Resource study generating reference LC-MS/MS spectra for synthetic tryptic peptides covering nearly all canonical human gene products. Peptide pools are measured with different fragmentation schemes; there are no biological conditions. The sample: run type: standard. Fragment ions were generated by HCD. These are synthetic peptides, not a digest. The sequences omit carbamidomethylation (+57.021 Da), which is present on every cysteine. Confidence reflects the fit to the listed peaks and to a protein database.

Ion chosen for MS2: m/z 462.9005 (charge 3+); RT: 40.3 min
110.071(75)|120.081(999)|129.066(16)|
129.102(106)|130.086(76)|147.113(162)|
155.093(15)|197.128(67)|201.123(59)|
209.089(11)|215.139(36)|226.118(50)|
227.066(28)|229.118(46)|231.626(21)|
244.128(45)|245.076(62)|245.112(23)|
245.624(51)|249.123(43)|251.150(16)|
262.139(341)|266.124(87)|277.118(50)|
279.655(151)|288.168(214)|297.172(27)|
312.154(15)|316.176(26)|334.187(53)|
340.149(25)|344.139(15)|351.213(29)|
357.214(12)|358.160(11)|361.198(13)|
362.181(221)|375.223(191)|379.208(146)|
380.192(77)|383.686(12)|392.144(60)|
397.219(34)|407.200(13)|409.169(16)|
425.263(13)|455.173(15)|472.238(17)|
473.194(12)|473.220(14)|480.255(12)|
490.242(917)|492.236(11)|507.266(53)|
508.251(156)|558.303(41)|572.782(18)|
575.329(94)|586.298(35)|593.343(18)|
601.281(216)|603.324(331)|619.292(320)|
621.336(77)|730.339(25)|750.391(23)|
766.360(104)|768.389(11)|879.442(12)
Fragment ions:
147.11  y1
262.14  y2
375.22  y3
619.29  y5
766.36  y6
383.69  y6++
879.44  y7
572.78  y9++
380.19  b3
508.25  b4
621.34  b5
129.10  y1-H2O
130.09  y1-NH3
244.13  y2-H2O
245.11  y2-NH3
357.21  y3-H2O
472.24  y4-H2O
473.22  y4-NH3
601.28  y5-H2O
362.18  b3-H2O
245.62  b4-H2O++
603.32  b5-H2O
750.39  b6-H2O
215.14  a2
480.26  a4
593.34  a5
201.12  int. DL-CO
227.07  int. ED-H2O
229.12  int. DL
245.08  int. ED
249.12  int. FE-CO
251.15  int. IH
266.12  int. HQ
277.12  int. FE
340.15  int. EDL-H2O
358.16  int. EDL
379.21  int. IHQ
392.14  int. FED
110.07  imm. H
120.08  imm. F
Possible peptides:
1. EIHQIFEDLDK (99%)
Elemental formula: C62H95N15O21
Mass error: -2.2 ppm
Matched intensity: 69%